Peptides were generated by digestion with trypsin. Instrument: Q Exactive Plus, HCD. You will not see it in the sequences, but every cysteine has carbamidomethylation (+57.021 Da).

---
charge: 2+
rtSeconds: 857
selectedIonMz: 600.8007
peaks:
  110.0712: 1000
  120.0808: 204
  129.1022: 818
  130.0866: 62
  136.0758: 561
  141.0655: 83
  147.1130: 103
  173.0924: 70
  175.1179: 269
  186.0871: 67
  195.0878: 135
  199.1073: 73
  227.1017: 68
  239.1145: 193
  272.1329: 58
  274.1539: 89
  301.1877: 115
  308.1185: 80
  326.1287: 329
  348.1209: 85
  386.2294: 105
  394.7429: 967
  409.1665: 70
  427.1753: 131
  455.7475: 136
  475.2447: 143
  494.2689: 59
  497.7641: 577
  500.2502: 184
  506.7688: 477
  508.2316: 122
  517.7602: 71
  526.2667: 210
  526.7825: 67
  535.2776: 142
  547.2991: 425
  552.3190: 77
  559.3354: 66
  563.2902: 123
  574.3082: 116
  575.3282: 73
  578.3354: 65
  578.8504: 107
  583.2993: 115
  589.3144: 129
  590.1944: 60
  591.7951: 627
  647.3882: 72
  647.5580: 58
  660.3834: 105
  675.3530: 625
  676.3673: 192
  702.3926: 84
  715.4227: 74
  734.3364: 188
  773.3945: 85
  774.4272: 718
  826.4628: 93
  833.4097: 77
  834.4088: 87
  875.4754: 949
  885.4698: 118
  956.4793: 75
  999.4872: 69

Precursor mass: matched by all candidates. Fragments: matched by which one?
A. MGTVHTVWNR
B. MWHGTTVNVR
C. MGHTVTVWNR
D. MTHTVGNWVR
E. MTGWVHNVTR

C = MGHTVTVWNR. In terms of matched b and y ions, the counts are 6 for A, 2 for B, 10 for C, 3 for D and 2 for E.

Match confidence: confident, 99%
Peak identities: 175.12 y_1; 475.24 y_3; 574.31 y_4; 675.35 y_5; 774.43 y_6; 875.48 y_7; 506.77 y_8^2; 535.28 y_9^2; 326.13 b_3; 427.18 b_4; 272.13 y_2-NH3; 497.76 y_8-H2O^2; 526.27 y_9-H2O^2; 308.12 b_3-H2O; 409.17 b_4-H2O; 508.23 b_5-H2O; 591.80 precursor-H2O^2; 195.09 internal GH; 239.11 internal HT; 110.07 Imm-H